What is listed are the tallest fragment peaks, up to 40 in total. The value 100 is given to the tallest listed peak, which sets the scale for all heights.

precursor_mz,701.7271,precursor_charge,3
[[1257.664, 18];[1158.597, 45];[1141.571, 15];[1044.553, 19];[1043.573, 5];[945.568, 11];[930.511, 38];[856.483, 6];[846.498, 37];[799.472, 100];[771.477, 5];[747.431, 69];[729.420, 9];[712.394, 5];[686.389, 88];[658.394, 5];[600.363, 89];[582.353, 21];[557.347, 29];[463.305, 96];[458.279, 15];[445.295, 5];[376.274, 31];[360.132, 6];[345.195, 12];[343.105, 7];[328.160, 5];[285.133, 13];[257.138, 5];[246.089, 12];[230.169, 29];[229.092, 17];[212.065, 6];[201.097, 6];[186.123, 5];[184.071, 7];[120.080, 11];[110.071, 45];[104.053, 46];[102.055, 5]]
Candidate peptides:
* (tmt)-DLVELMNNVVFHSK(tmt) | 99%
Formula: C89[13C]8H157N21[15N]2O26S
Precursor mass error: -0.2 ppm
Share of listed intensity explained: 96%
Bond coverage: 13 of 13
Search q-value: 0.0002
Protein's organism: Nematostella vectensis
Precursor neutral mass: 2102.159 Da
Stretches of unproven order: none
Peak assignments:
* 799.472 = b5
* 463.305 = y2
* 600.363 = y3
* 686.389 = b4
* 747.431 = y4
* 104.053 = Imm-M
* 110.071 = Imm-H
* 1158.597 = b8
* 930.511 = b6
* 846.498 = y5
* 376.274 = y1
* 230.169 = intact tag
* 557.347 = b3
* 582.353 = y3-18
* 1044.553 = b7
* 1257.664 = b9
* 229.092 = int NN
* 458.279 = b2
* 1141.571 = b8-17
* 285.133 = int FH
* 246.089 = int MN
* 345.195 = b1
* 120.080 = Imm-F
* 945.568 = y6
* 729.420 = y4-18
* 360.132 = int MNN
* 201.097 = int NN-28
* 658.394 = a4
* 328.160 = int NNV
* 445.295 = y2-18
* 257.138 = int FH-28
* 771.477 = a5
* 102.055 = Imm-E

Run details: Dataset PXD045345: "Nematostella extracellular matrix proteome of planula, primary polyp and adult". The sample is from Nematostella vectensis. Conditions of this sample: material: decellularized mesoglea (extracellular matrix). Protein digestion was performed with trypsin. The mass spectrometer was Q Exactive.